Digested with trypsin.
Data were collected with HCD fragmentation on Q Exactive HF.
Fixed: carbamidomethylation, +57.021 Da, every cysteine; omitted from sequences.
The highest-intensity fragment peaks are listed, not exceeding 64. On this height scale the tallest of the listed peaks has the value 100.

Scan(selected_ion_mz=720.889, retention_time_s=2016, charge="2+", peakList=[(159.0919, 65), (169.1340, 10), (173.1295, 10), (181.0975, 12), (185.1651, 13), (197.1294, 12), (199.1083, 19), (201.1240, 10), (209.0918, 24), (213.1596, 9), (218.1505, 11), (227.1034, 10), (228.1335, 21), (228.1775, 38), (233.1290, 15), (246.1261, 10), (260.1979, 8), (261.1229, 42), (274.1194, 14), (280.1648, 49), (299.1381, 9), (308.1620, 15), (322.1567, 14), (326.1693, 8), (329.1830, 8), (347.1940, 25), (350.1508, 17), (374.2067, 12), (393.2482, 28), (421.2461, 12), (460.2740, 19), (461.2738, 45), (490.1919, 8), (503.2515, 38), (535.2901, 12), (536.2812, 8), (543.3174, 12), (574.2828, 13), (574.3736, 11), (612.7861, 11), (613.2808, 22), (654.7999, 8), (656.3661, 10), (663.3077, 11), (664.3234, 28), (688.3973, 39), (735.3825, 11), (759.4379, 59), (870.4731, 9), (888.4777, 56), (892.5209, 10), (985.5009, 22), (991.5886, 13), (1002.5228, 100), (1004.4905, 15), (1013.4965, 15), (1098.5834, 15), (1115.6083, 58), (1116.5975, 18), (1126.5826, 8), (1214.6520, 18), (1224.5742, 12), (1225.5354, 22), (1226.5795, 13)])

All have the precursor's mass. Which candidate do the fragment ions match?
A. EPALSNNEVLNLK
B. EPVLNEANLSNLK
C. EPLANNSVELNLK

B fits best.

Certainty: very strong, 99%
Labelled peaks: y2 at 260.1979 | y4 at 461.2738 | y6 at 688.3973 | y7 at 759.4379 | y8 at 888.4777 | y9 at 1002.5228 | y10 at 1115.6083 | y12++ at 656.3661 | b2 at 227.1034 | b3 at 326.1693 | y8-H2O at 870.4731 | y9-NH3 at 985.5009 | y10-NH3 at 1098.5834 | b2-H2O at 209.0918 | b3-H2O at 308.1620 | b4-H2O at 421.2461 | b5-H2O at 535.2901 | b5-NH3 at 536.2812 | b6-H2O at 664.3234 | a2 at 199.1083 | internal-PV-CO at 169.1340 | internal-LS-CO at 173.1295 | internal-VL-CO at 185.1651 | internal-PV at 197.1294 | internal-LS at 201.1240 | internal-VL at 213.1596 | internal-LN at 228.1335